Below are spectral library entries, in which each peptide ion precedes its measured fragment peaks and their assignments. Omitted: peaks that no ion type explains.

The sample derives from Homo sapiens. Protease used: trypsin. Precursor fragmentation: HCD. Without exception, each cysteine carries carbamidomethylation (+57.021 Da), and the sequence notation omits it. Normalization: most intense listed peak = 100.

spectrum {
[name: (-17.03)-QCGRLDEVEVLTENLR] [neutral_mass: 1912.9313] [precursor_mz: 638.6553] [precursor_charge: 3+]
m/z	intensity	label
133.044	2	imm C(cam)
175.119	13	y1
185.166	7	internal VL-CO
187.144	2	internal LT-CO
201.124	7	internal LD-CO
213.161	1	internal VL
215.140	2	internal LT
229.119	17	internal LD
244.073	2	a2
272.070	3	b2
288.202	3	y2
314.209	1	internal VLT
345.140	3	internal TEN
358.160	2	internal LDE
385.221	3	y3-NH3
402.246	17	y3
485.196	12	b4
514.268	2	y4-NH3
531.290	32	y4
598.279	3	b5
614.331	2	y5-H2O
615.317	3	y5-NH3
632.338	100	y5
713.307	26	b6
727.416	10	y6-H2O
745.422	72	y6
814.358	8	a7
826.475	3	y7-H2O
842.348	64	b7
844.495	29	y7
913.423	3	a8
941.417	38	b8
955.526	7	y8-H2O
956.518	5	y8-NH3
973.528	17	y8
1042.464	12	a9
1070.461	80	b9
1141.535	3	a10
1169.533	27	b10
}
Probability correct: 99%

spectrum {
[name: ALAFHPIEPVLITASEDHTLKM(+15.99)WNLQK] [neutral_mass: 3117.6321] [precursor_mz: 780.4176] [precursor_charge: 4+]
m/z	intensity	label
101.071	18	imm Q
102.055	16	imm E
110.071	72	imm H
120.081	69	imm F
129.102	78	y1-H2O
130.086	19	y1-NH3
147.112	27	y1
157.133	63	a2
159.091	22	imm W
169.133	33	internal PV-CO
185.128	37	b2
187.144	18	internal IT-CO
197.128	36	internal PV
199.180	34	internal LI-CO
215.138	21	internal IT
227.102	13	internal EP
227.175	17	internal LI
228.133	14	internal NL
257.161	16	y2-H2O
258.144	30	y2-NH3
275.171	20	y2
310.211	15	internal PVL
388.255	13	y3
488.766	27	b9++
502.298	15	y4
512.299	28	a5
540.292	54	b5
657.852	13	y10++
750.431	19	b7
771.408	16	y6-CH4SO
791.406	18	y13-CH4SO++
823.400	15	y13++
823.901	19	y13++ M+1
826.924	17	y14-CH4SO++
858.921	22	y14++
877.447	37	y15-CH4SO++
879.471	100	b8
900.939	17	y15-NH3++
909.444	40	y15++
933.987	14	y16-CH4SO++
934.487	19	y16-CH4SO++ M+1
965.987	14	y16++
966.486	18	y16++ M+1
976.531	16	b9
1075.591	91	b10
1188.674	45	b11
}
Probability correct: 99%

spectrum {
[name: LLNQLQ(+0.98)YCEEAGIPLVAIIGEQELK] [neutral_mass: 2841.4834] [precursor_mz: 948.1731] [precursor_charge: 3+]
m/z	intensity	label
183.149	19	internal IP-CO
211.144	30	internal IP
243.110	2	internal NQ
258.108	3	internal EQ
260.197	5	y2
310.212	24	internal PLV
356.190	3	internal LNQ
381.250	29	internal GIPL
389.239	5	y3
419.123	3	internal CEE
469.277	7	b4
494.333	12	internal PLVAI
517.299	6	y4
582.186	5	internal Q(+0.98)YCE
582.361	7	b5
646.336	8	y5
655.391	18	y12++
694.378	5	b6-NH3
703.362	55	y6
711.410	12	b6
816.445	40	y7
857.434	6	b7-NH3
874.469	10	b7
929.529	28	y8
1000.566	37	y9
1034.496	5	b8
1099.637	26	y10
1163.541	4	b9
1212.725	6	y11
1309.772	100	y12
1363.607	6	b11
1392.646	2	a12
1402.631	6	b12-H2O
1403.606	10	b12-NH3
1420.643	29	b12
1515.720	4	b13-H2O
1516.727	6	b13-H2O M+1
1533.719	15	b13
}
Probability correct: 99%

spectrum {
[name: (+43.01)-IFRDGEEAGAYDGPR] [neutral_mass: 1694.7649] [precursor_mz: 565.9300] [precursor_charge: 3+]
m/z	intensity	label
120.081	42	imm F
129.066	9	internal AG
129.103	77	a1
136.076	66	imm Y
155.082	6	internal GP
157.097	26	b1
175.119	17	y1
255.145	7	y2-NH3
272.172	19	y2
292.130	4	internal GAY
304.166	8	b2
312.166	7	y3-NH3
329.194	100	y3
444.222	33	y4
607.284	50	y5
678.320	18	y6
733.364	6	a6
735.342	67	y7
761.359	32	b6
806.379	16	y8
873.377	7	b7-NH3
890.401	55	b7
935.429	4	y9
961.443	6	b8
1001.436	5	b9-NH3
1018.461	16	b9
1089.488	7	b10
}
Probability correct: 99%